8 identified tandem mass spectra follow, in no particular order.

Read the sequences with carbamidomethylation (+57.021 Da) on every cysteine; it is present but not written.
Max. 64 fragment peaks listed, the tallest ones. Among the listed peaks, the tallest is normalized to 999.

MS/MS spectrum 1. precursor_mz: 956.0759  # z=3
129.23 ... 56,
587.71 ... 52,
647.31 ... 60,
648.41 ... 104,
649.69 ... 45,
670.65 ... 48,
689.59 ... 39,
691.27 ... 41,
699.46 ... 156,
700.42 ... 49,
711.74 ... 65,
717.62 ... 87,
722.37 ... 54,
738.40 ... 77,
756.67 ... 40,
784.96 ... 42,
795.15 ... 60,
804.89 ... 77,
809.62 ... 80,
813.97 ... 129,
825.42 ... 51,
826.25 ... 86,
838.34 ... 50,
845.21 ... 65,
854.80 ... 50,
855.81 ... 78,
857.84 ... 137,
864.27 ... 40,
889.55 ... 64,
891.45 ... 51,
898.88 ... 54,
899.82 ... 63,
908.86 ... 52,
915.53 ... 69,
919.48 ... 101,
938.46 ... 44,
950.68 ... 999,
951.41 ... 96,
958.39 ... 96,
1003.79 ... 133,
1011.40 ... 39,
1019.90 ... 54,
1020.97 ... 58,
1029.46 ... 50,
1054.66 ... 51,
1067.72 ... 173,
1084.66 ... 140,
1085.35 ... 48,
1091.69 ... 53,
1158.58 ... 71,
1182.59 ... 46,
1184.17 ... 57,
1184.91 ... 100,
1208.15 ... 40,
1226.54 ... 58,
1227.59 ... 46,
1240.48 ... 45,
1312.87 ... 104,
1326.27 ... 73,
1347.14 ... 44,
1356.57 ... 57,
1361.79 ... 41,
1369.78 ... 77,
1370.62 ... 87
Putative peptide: KDEETEESEYDSEHENSEPVTNIR [99%]
Modified residues: none; Backbone bonds with an ion: 12 of 23; Taxon: Homo sapiens; Stretches of unproven order: D2-E6, S8-Y10, S12-E13, P19-V20, T21-R24
Assignments: 648.41 -> y11++, 699.46 -> y6+, 700.42 -> y6+ 13C, 756.67 -> y13++, 813.97 -> y14++, 826.25 -> y21-H2O+++, 915.53 -> y8+, 919.48 -> b15++, 951.41 -> y16-NH3++ or y16-H2O++, 1003.79 -> y17++, 1019.90 -> b17++, 1029.46 -> y9+, 1067.72 -> y18++, 1084.66 -> b18++, 1158.58 -> y10+, 1182.59 -> b20++, 1240.48 -> b10+, 1369.78 -> y23++

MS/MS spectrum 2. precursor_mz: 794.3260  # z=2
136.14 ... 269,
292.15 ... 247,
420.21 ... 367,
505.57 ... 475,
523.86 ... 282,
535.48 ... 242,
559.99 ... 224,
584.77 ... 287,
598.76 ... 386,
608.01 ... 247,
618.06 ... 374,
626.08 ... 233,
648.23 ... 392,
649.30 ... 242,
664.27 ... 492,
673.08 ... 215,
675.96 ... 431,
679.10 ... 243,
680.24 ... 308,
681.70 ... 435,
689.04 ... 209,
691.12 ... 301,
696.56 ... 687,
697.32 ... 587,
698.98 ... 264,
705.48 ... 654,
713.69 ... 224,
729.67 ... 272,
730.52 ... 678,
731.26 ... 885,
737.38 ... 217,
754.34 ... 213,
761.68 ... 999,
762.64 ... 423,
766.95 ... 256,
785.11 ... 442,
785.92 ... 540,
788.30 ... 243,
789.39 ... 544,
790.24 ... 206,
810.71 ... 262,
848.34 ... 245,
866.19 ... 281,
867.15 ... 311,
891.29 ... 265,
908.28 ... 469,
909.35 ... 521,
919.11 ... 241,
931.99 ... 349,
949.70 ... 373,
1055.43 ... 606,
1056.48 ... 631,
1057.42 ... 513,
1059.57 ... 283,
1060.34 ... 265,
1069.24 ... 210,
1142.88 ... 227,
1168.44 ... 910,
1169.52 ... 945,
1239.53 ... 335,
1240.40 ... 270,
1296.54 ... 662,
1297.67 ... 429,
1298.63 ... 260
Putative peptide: GAYGALM(+15.99)DEEDEGSK [99%]
Modified residues: oxidation on M7; Backbone bonds with an ion: 7 of 14; Stretches of unproven order: G1-A2, D8-E9, E10-K15
Assignments: 136.14 -> imm. Y, 292.15 -> b3+, 420.21 -> y4+ or b5+, 584.77 -> y10++, 664.27 -> y6+, 680.24 -> b7+, 730.52 -> y13++, 785.11 -> prec-H2O++, 891.29 -> y8-NH3+, 908.28 -> y8+, 1055.43 -> y9+, 1168.44 -> y10+, 1239.53 -> y11+, 1240.40 -> y11+ 13C, 1296.54 -> y12+, 1297.67 -> y12+ 13C

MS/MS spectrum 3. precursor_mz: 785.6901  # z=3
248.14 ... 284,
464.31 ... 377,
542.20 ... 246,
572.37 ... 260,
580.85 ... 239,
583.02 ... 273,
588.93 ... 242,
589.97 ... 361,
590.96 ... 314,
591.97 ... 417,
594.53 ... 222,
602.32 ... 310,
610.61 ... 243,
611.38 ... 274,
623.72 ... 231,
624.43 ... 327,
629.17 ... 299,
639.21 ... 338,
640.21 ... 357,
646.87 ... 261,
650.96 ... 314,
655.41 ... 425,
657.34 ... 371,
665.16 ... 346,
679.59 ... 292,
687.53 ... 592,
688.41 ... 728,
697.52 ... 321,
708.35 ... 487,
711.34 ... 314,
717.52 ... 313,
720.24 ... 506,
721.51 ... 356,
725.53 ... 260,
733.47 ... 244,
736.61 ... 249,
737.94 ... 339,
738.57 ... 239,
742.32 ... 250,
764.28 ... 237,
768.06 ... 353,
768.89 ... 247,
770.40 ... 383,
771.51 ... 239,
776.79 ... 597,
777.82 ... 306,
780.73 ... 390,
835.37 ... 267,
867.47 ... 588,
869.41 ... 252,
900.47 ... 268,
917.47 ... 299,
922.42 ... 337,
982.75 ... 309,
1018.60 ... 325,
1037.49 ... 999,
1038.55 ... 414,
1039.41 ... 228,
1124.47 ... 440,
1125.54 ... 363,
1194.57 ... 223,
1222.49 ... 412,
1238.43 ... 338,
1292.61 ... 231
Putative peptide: LSLNNDIFEANSDSDQQSETK [99%]
Modified residues: none; Backbone bonds with an ion: 12 of 20; Taxon: Homo sapiens; Stretches of unproven order: L1-N5, D15-Q17, S18-E19, T20-K21
Assignments: 248.14 -> y2+, 464.31 -> y4+, 542.20 -> b5+, 650.96 -> b12-H2O++, 655.41 -> y12++, 657.34 -> b6+, 708.35 -> b13-H2O++, 717.52 -> b13++, 720.24 -> y6+ or y13++, 742.32 -> a7+, 770.40 -> b7+, 771.51 -> b7+ 13C, 835.37 -> y7+, 900.47 -> b8-NH3+, 917.47 -> b8+, 922.42 -> y8+, 1037.49 -> y9+, 1038.55 -> y9+ 13C, 1124.47 -> y10+, 1125.54 -> y10+ 13C, 1238.43 -> y11+, 1292.61 -> y12-NH3+

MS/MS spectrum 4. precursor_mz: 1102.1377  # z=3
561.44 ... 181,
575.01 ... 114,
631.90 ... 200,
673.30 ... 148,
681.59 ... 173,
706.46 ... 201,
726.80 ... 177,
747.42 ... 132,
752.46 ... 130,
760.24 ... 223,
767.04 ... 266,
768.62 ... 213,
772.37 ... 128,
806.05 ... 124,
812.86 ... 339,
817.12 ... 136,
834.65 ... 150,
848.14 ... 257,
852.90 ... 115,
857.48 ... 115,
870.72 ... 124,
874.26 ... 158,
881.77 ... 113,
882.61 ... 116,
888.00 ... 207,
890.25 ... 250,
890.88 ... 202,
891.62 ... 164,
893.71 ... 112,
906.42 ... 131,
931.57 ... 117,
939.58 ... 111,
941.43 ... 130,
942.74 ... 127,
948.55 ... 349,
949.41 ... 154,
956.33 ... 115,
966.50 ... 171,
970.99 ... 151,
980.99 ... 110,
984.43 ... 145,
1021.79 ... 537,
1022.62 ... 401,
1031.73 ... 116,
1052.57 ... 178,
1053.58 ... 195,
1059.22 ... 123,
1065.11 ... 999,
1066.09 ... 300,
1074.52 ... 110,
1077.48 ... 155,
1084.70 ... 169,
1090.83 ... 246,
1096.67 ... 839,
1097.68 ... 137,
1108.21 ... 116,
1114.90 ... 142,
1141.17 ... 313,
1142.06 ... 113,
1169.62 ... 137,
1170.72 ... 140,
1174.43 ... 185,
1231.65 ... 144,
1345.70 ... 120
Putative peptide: QDRENEEGDTGNWYSSDEDEGGSSVTSILK [90%]
Modified residues: none; Backbone bonds with an ion: 10 of 29; Taxon: Homo sapiens; Stretches of unproven order: Q1-E6, E7-T10, W13-Y14, S15-D19, S24-V25, T26-K30
Assignments: 561.44 -> y5+, 673.30 -> b12++, 747.42 -> y7+, 772.37 -> b6+, 806.05 -> y16++, 834.65 -> y8+, 848.14 -> b14++, 891.62 -> y9+ or b15++, 931.57 -> y10-NH3+, 948.55 -> y10+, 949.41 -> y10+ 13C, 1077.48 -> y11+, 1174.43 -> b10+, 1231.65 -> b11+, 1345.70 -> b12+

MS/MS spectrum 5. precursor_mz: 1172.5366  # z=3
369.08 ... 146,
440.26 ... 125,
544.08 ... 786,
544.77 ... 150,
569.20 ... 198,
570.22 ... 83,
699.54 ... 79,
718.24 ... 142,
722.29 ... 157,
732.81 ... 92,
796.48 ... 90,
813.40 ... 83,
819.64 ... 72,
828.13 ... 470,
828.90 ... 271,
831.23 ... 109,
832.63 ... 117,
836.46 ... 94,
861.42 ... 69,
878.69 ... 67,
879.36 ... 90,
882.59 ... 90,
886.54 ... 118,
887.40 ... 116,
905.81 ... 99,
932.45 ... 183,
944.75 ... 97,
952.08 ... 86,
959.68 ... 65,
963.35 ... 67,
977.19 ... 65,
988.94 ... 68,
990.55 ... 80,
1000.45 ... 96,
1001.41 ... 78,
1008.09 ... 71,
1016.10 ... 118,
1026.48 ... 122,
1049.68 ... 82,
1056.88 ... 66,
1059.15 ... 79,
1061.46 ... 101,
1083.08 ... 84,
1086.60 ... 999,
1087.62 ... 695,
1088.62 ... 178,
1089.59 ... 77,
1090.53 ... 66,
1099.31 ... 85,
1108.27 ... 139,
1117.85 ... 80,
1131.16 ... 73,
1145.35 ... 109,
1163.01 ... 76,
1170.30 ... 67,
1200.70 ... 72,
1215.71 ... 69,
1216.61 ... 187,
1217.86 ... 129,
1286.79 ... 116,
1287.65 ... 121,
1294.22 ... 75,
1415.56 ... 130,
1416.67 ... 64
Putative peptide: GTTEDDVLTGQVEEQCVPAAEAEPPAVSETTER [90%]
Modified residues: only the fixed ones; Backbone bonds with an ion: 9 of 32; Taxon: Homo sapiens; Stretches of unproven order: G1-V7, G10-V12, E13-V17, P18-A20, A22-E23, P24-V27, S28-R33
Assignments: 544.08 -> y10++, 718.24 -> b7+, 722.29 -> y6+, 813.40 -> b8-H2O+, 828.13 -> y16++, 831.23 -> b8+, 932.45 -> b9+, 1086.60 -> y10+, 1087.62 -> y10+ 13C, 1216.61 -> b12+, 1286.79 -> y12+, 1415.56 -> y13+, 1416.67 -> y13+ 13C

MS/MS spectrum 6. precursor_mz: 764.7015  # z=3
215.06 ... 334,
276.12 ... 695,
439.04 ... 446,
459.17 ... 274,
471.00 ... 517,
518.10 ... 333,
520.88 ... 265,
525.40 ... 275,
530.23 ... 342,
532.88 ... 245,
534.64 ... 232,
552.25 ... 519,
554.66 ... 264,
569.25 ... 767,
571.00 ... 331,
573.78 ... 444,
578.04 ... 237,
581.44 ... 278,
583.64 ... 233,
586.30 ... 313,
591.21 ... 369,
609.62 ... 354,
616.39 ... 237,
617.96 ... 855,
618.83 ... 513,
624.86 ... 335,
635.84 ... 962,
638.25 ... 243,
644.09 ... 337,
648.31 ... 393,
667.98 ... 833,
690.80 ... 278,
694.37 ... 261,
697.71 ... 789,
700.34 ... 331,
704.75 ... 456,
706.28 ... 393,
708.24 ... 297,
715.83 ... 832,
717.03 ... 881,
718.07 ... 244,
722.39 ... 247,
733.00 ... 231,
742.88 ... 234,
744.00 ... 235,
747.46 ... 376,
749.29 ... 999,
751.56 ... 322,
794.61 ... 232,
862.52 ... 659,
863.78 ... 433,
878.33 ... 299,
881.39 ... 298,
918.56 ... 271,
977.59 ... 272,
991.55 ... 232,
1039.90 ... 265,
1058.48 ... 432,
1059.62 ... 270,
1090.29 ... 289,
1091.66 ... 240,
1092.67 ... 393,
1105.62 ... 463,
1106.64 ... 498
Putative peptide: EIVNSEECIINEITGEESVK [90%]
Modified residues: only the fixed ones; Backbone bonds with an ion: 7 of 19; Taxon: Homo sapiens; Stretches of unproven order: E1-I9, E16-K20
Assignments: 215.06 -> a2+, 525.40 -> b5-H2O+, 591.21 -> y5+, 609.62 -> y11++, 648.31 -> y6+, 715.83 -> b12++, 749.29 -> y7+, 862.52 -> y8+, 991.55 -> y9+, 1105.62 -> y10+

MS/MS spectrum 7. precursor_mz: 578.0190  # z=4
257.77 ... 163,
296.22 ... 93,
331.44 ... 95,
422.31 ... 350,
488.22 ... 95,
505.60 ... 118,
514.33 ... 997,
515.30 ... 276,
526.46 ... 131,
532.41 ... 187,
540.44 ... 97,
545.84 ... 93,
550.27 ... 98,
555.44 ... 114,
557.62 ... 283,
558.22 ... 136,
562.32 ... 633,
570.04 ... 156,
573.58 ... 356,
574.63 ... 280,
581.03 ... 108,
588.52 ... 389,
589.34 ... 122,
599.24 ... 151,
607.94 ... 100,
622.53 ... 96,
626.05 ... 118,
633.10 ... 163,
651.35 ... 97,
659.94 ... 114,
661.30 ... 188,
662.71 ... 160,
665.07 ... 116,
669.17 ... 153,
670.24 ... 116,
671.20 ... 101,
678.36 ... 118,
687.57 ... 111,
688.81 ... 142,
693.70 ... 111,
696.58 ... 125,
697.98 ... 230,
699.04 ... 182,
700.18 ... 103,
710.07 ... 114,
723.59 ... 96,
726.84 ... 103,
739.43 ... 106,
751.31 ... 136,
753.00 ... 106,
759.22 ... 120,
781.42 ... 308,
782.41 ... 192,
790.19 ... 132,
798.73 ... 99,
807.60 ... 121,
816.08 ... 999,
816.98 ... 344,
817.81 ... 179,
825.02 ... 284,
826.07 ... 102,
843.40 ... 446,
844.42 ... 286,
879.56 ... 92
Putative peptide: DKEDPQEMPHSPLGSM(+15.99)PEIR [90%]
Modified residues: oxidation on M16; Backbone bonds with an ion: 6 of 19; Taxon: Homo sapiens; Stretches of unproven order: D1-D4, P5-P12, P17-R20
Assignments: 488.22 -> b4+, 514.33 -> y4+, 515.30 -> y4+ 13C, 573.58 -> prec-H2O++++, 661.30 -> y5+, 696.58 -> b12++, 753.00 -> b13++, 781.42 -> b14++, 816.08 -> b15-H2O++, 825.02 -> b15++

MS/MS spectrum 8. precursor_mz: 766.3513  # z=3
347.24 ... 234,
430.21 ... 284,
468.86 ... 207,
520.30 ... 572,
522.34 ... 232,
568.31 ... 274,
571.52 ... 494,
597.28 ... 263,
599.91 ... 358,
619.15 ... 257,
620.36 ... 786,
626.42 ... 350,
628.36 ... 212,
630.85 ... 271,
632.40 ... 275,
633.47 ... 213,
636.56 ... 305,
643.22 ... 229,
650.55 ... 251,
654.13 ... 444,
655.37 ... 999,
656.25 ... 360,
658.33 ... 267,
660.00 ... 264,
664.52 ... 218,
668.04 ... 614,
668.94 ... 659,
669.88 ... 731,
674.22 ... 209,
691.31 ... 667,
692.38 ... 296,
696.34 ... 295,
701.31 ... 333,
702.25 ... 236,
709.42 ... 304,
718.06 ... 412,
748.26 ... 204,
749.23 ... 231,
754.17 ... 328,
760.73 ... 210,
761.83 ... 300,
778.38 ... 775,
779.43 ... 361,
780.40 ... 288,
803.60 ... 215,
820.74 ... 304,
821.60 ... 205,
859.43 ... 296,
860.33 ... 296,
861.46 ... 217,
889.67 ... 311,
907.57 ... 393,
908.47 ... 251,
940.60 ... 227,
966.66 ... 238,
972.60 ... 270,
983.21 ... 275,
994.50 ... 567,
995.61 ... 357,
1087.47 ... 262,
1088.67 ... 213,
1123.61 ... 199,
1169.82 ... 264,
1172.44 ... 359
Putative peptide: SPAYTPQNLDSESESGSSIAEK [90%]
Modified residues: none; Backbone bonds with an ion: 10 of 21; Taxon: Homo sapiens; Stretches of unproven order: S1-T5, P6-N8, G16-I19, A20-K22
Assignments: 347.24 -> y3+, 520.30 -> b5+, 691.31 -> y7+, 692.38 -> y7+ 13C, 778.38 -> y8+, 779.43 -> y8+ 13C, 859.43 -> b8+, 889.67 -> y17++, 907.57 -> y9+, 908.47 -> y9+ 13C, 972.60 -> b9+, 994.50 -> y10+, 995.61 -> y10+ 13C, 1087.47 -> b10+, 1123.61 -> y11+

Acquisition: The sample material stems from Homo sapiens. Sample details: strain: HEK293 Flp-In T-REx; material: centrosome-nucleus complexes; extract: streptavidin pull-down (BioID). The digest was prepared with trypsin. Precursors were fragmented using CID; instrument: Orbitrap Fusion. Low-resolution MS/MS; allow 0.5 m/z on fragment masses.